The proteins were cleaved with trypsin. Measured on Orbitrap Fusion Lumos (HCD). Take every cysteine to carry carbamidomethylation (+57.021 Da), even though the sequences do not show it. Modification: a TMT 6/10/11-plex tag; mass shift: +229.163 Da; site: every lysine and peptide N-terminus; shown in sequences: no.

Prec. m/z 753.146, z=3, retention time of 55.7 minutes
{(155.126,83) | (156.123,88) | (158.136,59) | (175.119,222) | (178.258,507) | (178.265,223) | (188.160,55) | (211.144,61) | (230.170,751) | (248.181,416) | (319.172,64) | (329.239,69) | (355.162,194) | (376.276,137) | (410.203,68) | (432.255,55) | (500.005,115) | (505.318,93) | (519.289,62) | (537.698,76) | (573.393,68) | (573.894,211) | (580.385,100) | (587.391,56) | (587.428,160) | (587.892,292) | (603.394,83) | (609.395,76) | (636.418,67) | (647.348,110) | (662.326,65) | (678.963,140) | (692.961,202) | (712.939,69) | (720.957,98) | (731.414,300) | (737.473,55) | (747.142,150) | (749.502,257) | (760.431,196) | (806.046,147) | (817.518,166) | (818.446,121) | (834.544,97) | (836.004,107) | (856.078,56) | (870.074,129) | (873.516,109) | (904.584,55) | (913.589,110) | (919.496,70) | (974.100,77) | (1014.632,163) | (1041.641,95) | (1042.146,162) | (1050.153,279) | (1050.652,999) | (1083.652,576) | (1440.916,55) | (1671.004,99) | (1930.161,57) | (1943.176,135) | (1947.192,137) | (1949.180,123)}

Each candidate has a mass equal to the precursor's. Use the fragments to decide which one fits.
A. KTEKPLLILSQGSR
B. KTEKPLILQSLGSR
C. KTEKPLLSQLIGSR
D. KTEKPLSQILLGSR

B
Matching the b and y ions to the spectrum gives 18 for A, 21 for B, 18 for C and 16 for D.

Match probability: 99%
Peak identities:
230.170  intact tag
1083.652  y(10)
587.892  b(4)^2
749.502  b(7)^2
175.119  y(1)
692.961  b(6)^2
760.431  y(7)
817.518  b(3)
587.428  b(1)
747.142  parent-H2O^3
806.046  b(8)^2
870.074  b(9)^2
913.589  b(10)^2
647.348  y(6)
873.516  y(8)
836.004  y(13)^2
1671.004  y(13)
720.957  y(11)^2
636.418  b(5)^2
319.172  y(3)
519.289  y(5)
904.584  b(10)-H2O^2
1440.916  y(11)
432.255  y(4)